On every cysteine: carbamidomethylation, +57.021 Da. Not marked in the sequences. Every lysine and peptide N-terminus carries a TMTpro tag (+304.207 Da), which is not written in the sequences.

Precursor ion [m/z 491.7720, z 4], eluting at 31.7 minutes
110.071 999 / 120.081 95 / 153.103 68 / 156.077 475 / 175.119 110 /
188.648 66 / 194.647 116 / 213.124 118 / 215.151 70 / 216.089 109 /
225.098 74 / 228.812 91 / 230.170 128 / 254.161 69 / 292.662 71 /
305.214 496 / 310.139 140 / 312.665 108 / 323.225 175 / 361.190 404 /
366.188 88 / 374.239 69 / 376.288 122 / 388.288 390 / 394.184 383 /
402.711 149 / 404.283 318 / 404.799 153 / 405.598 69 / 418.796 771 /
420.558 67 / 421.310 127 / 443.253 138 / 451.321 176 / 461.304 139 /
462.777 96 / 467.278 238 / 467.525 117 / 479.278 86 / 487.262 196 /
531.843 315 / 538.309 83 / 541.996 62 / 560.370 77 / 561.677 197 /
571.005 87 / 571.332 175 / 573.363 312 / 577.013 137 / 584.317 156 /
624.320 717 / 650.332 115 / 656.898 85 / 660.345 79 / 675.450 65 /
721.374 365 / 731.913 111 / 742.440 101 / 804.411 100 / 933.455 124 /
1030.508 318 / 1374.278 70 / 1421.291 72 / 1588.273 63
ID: VKPET(+79.97)PPRQSH
Probability correct: 99%
Calculated mass: 1963.0538 Da
Mass error: +2.6 ppm
Bond coverage: 6 of 10
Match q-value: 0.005
Protein: Serine/arginine repetitive matrix protein 2 (SRRM2, Q9UQ35)
Termini: one end was not made by the enzyme
What each peak is: Imm-H at 110.071 | b2++ at 418.796 | y5 at 624.320 | intact tag at 305.214 | y1 at 156.077 | y6++ at 361.190 | y6 at 721.374 | b1 at 404.283 | y9-H3PO4 at 1030.508 | b4++ at 531.843 | b5-H3PO4++ at 573.363 | prec-H3PO4++++ at 467.278 | prec-H2O++++ at 487.262 | y7-H3PO4++ at 402.711 | y8-H3PO4 at 933.455 | a1 at 376.288 | prec-H3PO4++++ M+1 at 467.525 | y10-H3PO4++ at 731.913 | y5++ at 312.665 | y7-H3PO4 at 804.411 | y2-H2O at 225.098 | internal-PR at 254.161

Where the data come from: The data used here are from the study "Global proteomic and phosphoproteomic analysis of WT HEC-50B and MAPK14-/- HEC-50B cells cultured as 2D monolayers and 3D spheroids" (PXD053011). The sample was prepared from Homo sapiens. Experimental condition: strain: HEC-50B; material: cells; time: 12 days culture; extract: phosphopeptides (Fe-NTA enrichment); mixed conditions: wild type and MAPK14 knockout, 2D monolayer and 3D spheroid; fraction: 2. Enzymatic digestion was performed using trypsin. Fragment spectra were generated by HCD and measured on Orbitrap Exploris 480.